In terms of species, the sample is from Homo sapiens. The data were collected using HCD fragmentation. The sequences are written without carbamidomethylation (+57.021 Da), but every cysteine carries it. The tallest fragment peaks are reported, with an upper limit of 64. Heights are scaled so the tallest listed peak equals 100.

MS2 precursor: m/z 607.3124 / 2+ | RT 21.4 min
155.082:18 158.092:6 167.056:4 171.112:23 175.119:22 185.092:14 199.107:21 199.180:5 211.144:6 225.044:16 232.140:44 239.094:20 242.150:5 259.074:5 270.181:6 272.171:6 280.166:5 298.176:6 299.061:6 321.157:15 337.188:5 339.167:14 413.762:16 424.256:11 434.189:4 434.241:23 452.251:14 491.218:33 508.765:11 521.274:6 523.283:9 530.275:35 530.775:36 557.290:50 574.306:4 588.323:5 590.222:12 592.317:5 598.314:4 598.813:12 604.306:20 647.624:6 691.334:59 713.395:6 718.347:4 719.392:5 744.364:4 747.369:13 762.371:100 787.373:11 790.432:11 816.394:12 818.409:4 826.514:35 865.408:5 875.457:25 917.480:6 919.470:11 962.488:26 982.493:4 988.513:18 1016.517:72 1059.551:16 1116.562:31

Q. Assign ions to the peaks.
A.
175.12 → y1
232.14 → y2
491.22 → y5
604.31 → y6
691.33 → y7
762.37 → y8
875.46 → y9
962.49 → y10
1059.55 → y11
530.28 → y11(2+)
1116.56 → y12
155.08 → b2
339.17 → b4
452.25 → b5
523.28 → b6
982.49 → b11
158.09 → y1-NH3
744.36 → y8-H2O
521.27 → y11-H2O(2+)
321.16 → b4-H2O
434.24 → b5-H2O
592.32 → b7-H2O
424.26 → a5
598.31 → precursor-H2O(2+)
171.11 → int LG
185.09 → int PS
280.17 → int PSI-H2O
298.18 → int PSI
530.78 → y11(2+) isotope

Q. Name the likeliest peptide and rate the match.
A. PGPSIASLGSDGR
Match confidence: firm

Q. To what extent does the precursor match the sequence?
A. Referenced to the computed m/z of 607.3122, the error is +0.3 ppm.

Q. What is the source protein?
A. Integrator complex assembly factor WDR73 (WDR73, Q6P4I2), residues 237 to 249.